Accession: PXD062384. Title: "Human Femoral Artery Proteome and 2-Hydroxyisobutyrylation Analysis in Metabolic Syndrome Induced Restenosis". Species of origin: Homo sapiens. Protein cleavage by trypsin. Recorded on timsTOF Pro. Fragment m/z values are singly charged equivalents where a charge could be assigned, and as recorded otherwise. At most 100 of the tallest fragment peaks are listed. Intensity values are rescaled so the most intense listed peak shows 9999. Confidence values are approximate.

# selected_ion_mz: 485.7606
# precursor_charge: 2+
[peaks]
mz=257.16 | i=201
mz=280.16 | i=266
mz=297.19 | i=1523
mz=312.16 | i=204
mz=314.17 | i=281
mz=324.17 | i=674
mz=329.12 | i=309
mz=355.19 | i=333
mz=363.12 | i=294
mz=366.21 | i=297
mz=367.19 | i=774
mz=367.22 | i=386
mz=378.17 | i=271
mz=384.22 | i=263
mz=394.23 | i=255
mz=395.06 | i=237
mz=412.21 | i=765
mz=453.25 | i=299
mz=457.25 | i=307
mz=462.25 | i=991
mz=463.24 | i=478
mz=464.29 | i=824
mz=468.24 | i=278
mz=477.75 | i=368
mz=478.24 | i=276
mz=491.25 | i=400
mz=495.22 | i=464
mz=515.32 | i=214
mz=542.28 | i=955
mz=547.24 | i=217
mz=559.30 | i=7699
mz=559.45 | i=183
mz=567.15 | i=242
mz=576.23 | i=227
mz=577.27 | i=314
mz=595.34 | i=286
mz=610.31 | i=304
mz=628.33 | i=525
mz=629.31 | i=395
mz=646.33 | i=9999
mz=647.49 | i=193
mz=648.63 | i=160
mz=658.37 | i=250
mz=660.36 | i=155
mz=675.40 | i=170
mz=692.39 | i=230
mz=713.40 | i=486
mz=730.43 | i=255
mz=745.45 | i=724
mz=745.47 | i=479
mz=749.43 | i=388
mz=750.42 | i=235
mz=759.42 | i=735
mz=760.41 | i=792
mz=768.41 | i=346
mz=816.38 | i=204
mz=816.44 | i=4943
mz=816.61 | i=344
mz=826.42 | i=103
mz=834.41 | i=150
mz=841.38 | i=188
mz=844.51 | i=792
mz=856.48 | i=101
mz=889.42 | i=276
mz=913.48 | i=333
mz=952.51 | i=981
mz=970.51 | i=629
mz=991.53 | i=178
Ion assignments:
* 257.16 = y2-NH3+
* 280.16 = y5++
* 412.21 = b5+
* 457.25 = y9++
* 462.25 = y4+
* 491.25 = b6-H2O+
* 542.28 = y5-NH3+
* 559.30 = y5+
* 628.33 = y6-H2O+
* 629.31 = y6-NH3+
* 646.33 = y6+
* 759.42 = y7+
* 816.44 = y8+
* 913.48 = y9+
* 970.51 = precursor+
Proposed sequence: GPGLSPGMVR 99%
PTMs: none
Backbone bonds with an ion: 6 of 9
Taxon: Homo sapiens
Order not fixed by the main ion series: G7-R10